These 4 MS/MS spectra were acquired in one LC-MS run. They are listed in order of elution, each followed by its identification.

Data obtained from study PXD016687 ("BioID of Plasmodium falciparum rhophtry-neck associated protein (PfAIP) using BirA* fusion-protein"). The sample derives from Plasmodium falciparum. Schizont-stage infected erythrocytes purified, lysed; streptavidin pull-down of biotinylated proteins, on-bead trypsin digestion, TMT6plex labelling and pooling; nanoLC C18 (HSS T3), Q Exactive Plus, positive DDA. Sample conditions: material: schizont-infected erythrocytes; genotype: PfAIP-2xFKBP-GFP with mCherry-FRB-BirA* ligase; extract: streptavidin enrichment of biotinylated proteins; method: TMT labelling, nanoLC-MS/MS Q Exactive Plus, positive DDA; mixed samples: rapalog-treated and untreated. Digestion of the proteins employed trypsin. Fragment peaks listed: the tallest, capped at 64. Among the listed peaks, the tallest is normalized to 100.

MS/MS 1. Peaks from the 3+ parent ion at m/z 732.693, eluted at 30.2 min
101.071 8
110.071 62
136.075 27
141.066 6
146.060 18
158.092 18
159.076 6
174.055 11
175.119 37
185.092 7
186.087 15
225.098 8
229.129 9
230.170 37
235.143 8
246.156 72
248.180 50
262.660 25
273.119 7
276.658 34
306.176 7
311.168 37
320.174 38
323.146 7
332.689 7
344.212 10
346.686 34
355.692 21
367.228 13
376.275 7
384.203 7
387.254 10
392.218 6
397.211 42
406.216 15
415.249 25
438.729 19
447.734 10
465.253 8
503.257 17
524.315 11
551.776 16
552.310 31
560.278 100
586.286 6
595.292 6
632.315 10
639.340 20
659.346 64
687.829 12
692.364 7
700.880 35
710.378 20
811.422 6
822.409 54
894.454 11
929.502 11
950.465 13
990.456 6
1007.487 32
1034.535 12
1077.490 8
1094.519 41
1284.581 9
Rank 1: [+229.1629]-NAHSATTW[+3.9949]SGQYVGGAEAR
Conf.: highly likely
Other candidates: nothing close
Peak labels:
101.071 8 immonium Q
110.071 62 immonium H
136.075 27 immonium Y
141.066 6 SA-H2O internal
146.060 18 n/a
158.092 18 y1-NH3
159.076 6 SA internal
174.055 11 n/a
175.119 37 y1
185.092 7 n/a
186.087 15 GQ internal
225.098 8 HS internal
229.129 9 y2-NH3
230.170 37 intact tag
235.143 8 n/a
246.156 72 y2
248.180 50 n/a
262.660 25 n/a
273.119 7 SGQ internal
276.658 34 b3(2+)
306.176 7 n/a
311.168 37 b4-H2O(2+)
320.174 38 b4(2+)
323.146 7 n/a
332.689 7 n/a
344.212 10 b1
346.686 34 b5-H2O(2+)
355.692 21 b5(2+)
367.228 13 n/a
376.275 7 n/a
384.203 7 n/a
387.254 10 a2
392.218 6 n/a
397.211 42 b6-H2O(2+)
406.216 15 b6(2+)
415.249 25 b2
438.729 19 n/a
447.734 10 b7-H2O(2+)
465.253 8 n/a
503.257 17 y5
524.315 11 a3
551.776 16 b8(2+)
552.310 31 b3
560.278 100 y6
586.286 6 b9-H2O(2+)
595.292 6 b9(2+)
632.315 10 n/a
639.340 20 b4
659.346 64 y7
687.829 12 b11(2+)
692.364 7 b5-H2O
700.880 35 n/a
710.378 20 b5
811.422 6 b6
822.409 54 y8
894.454 11 b7-H2O
929.502 11 n/a
950.465 13 y9
990.456 6 y10-NH3
1007.487 32 y10
1034.535 12 n/a
1077.490 8 y11-NH3
1094.519 41 y11
1284.581 9 n/a

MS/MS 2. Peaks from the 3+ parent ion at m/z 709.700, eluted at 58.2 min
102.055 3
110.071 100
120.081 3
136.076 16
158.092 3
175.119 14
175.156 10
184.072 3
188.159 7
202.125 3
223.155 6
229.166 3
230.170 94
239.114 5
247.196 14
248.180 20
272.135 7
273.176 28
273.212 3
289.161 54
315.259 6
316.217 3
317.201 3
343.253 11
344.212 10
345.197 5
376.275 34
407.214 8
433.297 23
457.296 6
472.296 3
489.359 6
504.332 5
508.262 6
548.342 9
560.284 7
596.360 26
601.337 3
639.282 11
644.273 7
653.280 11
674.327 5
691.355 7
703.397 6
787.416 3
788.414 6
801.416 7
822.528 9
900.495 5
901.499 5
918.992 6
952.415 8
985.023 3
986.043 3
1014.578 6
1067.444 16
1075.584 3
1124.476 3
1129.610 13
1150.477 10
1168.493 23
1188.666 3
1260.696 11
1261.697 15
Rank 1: [+229.1629]-DNTNYN[+0.9840]DTHIIYGK[+229.1629]
Conf.: highly likely
Other candidates: nothing close
Peak labels:
102.055 3 n/a
110.071 100 immonium H
120.081 3 n/a
136.076 16 immonium Y
158.092 3 n/a
175.119 14 n/a
175.156 10 n/a
184.072 3 n/a
188.159 7 n/a
202.125 3 n/a
223.155 6 n/a
229.166 3 n/a
230.170 94 intact tag
239.114 5 n/a
247.196 14 n/a
248.180 20 n/a
272.135 7 n/a
273.176 28 n/a
273.212 3 n/a
289.161 54 n/a
315.259 6 n/a
316.217 3 n/a
317.201 3 a1
343.253 11 n/a
344.212 10 n/a
345.197 5 b1
376.275 34 y1
407.214 8 n/a
433.297 23 y2
457.296 6 n/a
472.296 3 n/a
489.359 6 n/a
504.332 5 n/a
508.262 6 n/a
548.342 9 n/a
560.284 7 b3
596.360 26 y3
601.337 3 n/a
639.282 11 n/a
644.273 7 b9-H2O(2+)
653.280 11 b9(2+)
674.327 5 b4
691.355 7 n/a
703.397 6 n/a
787.416 3 n/a
788.414 6 n/a
801.416 7 n/a
822.528 9 y5
900.495 5 n/a
901.499 5 n/a
918.992 6 n/a
952.415 8 b6
985.023 3 n/a
986.043 3 n/a
1014.578 6 n/a
1067.444 16 b7
1075.584 3 n/a
1124.476 3 n/a
1129.610 13 n/a
1150.477 10 b8-H2O
1168.493 23 b8
1188.666 3 n/a
1260.696 11 n/a
1261.697 15 n/a

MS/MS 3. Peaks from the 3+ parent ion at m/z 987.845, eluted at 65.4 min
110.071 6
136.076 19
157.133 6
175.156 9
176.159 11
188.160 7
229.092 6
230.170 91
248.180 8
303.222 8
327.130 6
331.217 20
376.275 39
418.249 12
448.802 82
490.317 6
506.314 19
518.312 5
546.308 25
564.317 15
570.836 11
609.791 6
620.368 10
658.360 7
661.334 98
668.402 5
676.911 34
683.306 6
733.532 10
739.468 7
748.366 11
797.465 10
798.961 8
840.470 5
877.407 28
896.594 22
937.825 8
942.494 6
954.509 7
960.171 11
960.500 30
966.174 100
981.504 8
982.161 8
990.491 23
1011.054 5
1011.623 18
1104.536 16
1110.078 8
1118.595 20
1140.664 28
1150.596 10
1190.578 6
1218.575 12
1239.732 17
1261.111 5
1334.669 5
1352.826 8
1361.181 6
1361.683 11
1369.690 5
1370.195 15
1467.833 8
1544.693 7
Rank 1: [+229.1629]-TSQN[+0.9840]SELNNM[+15.9949]QDLVEDYK[+229.1629]K[+229.1629] as its M+1 isotope
Conf.: highly likely
Other candidates: nothing close
Peak labels:
110.071 6 n/a
136.076 19 immonium Y
157.133 6 n/a
175.156 9 n/a
176.159 11 n/a
188.160 7 n/a
229.092 6 NN internal
230.170 91 intact tag
248.180 8 n/a
303.222 8 a1
327.130 6 n/a
331.217 20 b1
376.275 39 y1
418.249 12 b2
448.802 82 y3(2+)
490.317 6 n/a
506.314 19 y4(2+)
518.312 5 a3
546.308 25 b3
564.317 15 n/a
570.836 11 y5(2+)
609.791 6 n/a
620.368 10 y6(2+)
658.360 7 n/a
661.334 98 b4
668.402 5 y7-NH3(2+)
676.911 34 y7(2+)
683.306 6 n/a
733.532 10 y2
739.468 7 n/a
748.366 11 b5
797.465 10 n/a
798.961 8 n/a
840.470 5 n/a
877.407 28 b6
896.594 22 y3
937.825 8 n/a
942.494 6 n/a
954.509 7 n/a
960.171 11 n/a
960.500 30 n/a
966.174 100 precursor-CH4SO(3+)
981.504 8 precursor-H2O(3+)
982.161 8 n/a
990.491 23 b7
1011.054 5 n/a
1011.623 18 y4
1104.536 16 b8
1110.078 8 n/a
1118.595 20 y15-CH4SO(2+)
1140.664 28 y5
1150.596 10 y15(2+)
1190.578 6 a9
1218.575 12 b9
1239.732 17 y6
1261.111 5 n/a
1334.669 5 n/a
1352.826 8 y7
1361.181 6 n/a
1361.683 11 n/a
1369.690 5 n/a
1370.195 15 n/a
1467.833 8 y8
1544.693 7 b12-CH4SO

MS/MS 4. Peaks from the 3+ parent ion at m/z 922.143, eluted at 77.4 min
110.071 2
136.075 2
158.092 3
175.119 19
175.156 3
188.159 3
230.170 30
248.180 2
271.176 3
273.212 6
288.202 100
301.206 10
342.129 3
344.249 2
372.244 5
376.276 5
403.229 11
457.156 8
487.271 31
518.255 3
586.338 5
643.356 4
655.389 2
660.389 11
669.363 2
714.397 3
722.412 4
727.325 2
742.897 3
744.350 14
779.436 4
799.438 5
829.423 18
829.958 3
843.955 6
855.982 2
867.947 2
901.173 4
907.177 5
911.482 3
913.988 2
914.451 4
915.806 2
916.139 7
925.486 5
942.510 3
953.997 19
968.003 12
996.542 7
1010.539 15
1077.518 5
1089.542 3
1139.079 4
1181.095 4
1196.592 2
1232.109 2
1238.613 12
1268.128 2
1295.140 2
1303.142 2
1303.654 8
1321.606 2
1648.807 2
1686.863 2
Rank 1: [+229.1629]-AADVGADLSGK[+229.1629]NEYGIPEDDIR as its M+1 isotope
Conf.: almost certain
Other candidates: nothing close
Peak labels:
110.071 2 n/a
136.075 2 immonium Y
158.092 3 y1-NH3
175.119 19 y1
175.156 3 n/a
188.159 3 n/a
230.170 30 intact tag
248.180 2 n/a
271.176 3 y2-NH3
273.212 6 a1
288.202 100 y2
301.206 10 b1
342.129 3 PED internal
344.249 2 a2
372.244 5 b2
376.276 5 n/a
403.229 11 y3
457.156 8 PEDD internal
487.271 31 b3
518.255 3 y4
586.338 5 b4
643.356 4 b5
655.389 2 n/a
660.389 11 n/a
669.363 2 n/a
714.397 3 b6
722.412 4 b11(2+)
727.325 2 y6-NH3
742.897 3 n/a
744.350 14 y6
779.436 4 b12(2+)
799.438 5 n/a
829.423 18 b7
829.958 3 n/a
843.955 6 b13(2+)
855.982 2 n/a
867.947 2 y13(2+)
901.173 4 n/a
907.177 5 n/a
911.482 3 n/a
913.988 2 n/a
914.451 4 y8
915.806 2 precursor-H2O(3+)
916.139 7 precursor-NH3(3+)
925.486 5 b14(2+)
942.510 3 b8
953.997 19 b15(2+)
968.003 12 y15(2+)
996.542 7 n/a
1010.539 15 b16(2+)
1077.518 5 y9
1089.542 3 y18(2+)
1139.079 4 y19(2+)
1181.095 4 b19(2+)
1196.592 2 y20(2+)
1232.109 2 y21(2+)
1238.613 12 b20(2+)
1268.128 2 n/a
1295.140 2 n/a
1303.142 2 n/a
1303.654 8 n/a
1321.606 2 n/a
1648.807 2 n/a
1686.863 2 n/a